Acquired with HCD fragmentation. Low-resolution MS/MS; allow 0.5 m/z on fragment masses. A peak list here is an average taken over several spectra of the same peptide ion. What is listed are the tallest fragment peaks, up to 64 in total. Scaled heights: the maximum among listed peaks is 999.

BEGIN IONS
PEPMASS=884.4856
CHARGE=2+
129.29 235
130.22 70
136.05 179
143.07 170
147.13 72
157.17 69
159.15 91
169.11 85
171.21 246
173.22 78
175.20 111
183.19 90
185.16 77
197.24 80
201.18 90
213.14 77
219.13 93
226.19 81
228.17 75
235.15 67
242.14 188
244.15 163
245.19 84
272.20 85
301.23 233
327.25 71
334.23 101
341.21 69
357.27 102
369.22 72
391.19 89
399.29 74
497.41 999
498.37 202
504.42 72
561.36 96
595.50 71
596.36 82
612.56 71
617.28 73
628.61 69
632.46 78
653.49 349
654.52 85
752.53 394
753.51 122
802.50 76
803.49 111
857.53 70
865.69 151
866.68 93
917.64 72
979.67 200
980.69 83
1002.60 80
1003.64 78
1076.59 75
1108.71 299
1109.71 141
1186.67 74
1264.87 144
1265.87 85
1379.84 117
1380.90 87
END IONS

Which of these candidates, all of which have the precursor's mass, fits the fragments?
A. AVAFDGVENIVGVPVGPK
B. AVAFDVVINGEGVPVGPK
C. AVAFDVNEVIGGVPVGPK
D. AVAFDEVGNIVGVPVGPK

Answer: A
Matched b and y ions by option: 17 for A, 12 for B, 12 for C and 15 for D.

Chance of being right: 0.99
Fragment ions: 497.41 [y5+], 752.53 [y8+], 653.49 [y7+], 1108.71 [y11+], 171.21 [b2+], 301.23 [y3+], 498.37 [y5+ iso1], 979.67 [y10+], 242.14 [b3+], 143.07 [a2+], 244.15 [y2+], 865.69 [y9+], 1264.87 [y13+], 1109.71 [y11+ iso1], 753.51 [y8+ iso1], 1379.84 [y14+], 561.36 [b6+], 866.68 [y9+ iso1], 1380.90 [y14+ iso1], 1265.87 [y13+ iso1], 654.52 [y7+ iso1], 980.69 [y10+ iso1], 596.36 [y6+], 226.19 [y2-H2O+], 632.46 [a7+], 504.42 [b5+], 147.13 [y1+], 595.50 [y12-H2O++]